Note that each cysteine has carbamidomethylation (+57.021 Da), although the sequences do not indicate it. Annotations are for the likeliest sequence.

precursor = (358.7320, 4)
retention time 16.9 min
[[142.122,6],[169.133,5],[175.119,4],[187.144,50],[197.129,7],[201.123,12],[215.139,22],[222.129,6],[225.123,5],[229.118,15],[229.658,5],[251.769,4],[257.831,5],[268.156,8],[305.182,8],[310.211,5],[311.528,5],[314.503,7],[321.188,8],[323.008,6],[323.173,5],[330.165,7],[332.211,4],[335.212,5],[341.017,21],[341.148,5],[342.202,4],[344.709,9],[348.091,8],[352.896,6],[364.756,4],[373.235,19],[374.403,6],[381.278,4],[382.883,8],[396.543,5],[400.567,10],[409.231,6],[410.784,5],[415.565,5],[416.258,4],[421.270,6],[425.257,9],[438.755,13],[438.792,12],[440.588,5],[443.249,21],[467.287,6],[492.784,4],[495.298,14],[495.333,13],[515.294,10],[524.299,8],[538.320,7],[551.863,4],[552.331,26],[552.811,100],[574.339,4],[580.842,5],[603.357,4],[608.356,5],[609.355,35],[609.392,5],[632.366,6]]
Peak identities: nothing assigned
Best hit: unknown

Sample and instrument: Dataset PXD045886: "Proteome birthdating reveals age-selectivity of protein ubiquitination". The biological material was derived from Homo sapiens. Experimental condition: treatment: vehicle (DMSO). Protein digestion was performed with trypsin. Fragmentation: HCD; instrument: Orbitrap Fusion Lumos.